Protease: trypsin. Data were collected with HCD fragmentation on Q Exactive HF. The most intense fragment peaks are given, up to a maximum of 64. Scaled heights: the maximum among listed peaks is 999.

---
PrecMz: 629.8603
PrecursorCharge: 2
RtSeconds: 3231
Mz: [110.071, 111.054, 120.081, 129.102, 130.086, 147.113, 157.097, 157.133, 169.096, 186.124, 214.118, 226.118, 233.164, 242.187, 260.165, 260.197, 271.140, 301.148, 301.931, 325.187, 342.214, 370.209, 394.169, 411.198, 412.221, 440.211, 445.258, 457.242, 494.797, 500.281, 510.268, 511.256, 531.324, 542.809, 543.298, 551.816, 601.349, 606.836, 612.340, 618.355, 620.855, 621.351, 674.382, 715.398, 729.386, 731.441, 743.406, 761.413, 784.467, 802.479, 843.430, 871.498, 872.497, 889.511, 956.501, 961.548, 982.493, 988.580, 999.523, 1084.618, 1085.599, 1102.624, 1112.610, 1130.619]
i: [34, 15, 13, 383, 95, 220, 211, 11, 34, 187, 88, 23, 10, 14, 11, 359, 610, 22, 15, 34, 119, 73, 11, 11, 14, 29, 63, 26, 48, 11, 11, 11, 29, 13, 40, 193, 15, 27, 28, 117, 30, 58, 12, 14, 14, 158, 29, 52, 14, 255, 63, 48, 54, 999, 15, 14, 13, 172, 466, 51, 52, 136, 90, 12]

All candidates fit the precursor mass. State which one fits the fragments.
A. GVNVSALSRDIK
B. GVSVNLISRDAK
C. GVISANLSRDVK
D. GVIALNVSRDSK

Candidate A. Count the b and y ions that match: 19 for A, 8 for B, 6 for C and 6 for D.

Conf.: 0.99
Labelled peaks: a2+ at 129.102, y1-NH3+ at 130.086, y1+ at 147.113, b2+ at 157.097, int. VN-CO at 186.124, int. VN at 214.118, y2-H2O+ at 242.187, y2+ at 260.197, b3+ at 271.140, int. NVS at 301.148, a4+ at 342.214, b4+ at 370.209, b5-NH3+ at 440.211, y8++ at 445.258, b5+ at 457.242, y9++ at 494.797, b6-H2O+ at 510.268, b6-NH3+ at 511.256, y4+ at 531.324, y10-H2O++ at 542.809, y10-NH3++ at 543.298, y10++ at 551.816, y11++ at 601.349, y5+ at 618.355, precursor-H2O++ at 620.855, precursor-NH3++ at 621.351, y6+ at 731.441, y7-H2O+ at 784.467, y7+ at 802.479, y8-H2O+ at 871.498, y8+ at 889.511, b10-NH3+ at 982.493, y9+ at 988.580, b10+ at 999.523, y10-H2O+ at 1084.618, y10-NH3+ at 1085.599, y10+ at 1102.624, b11+ at 1112.610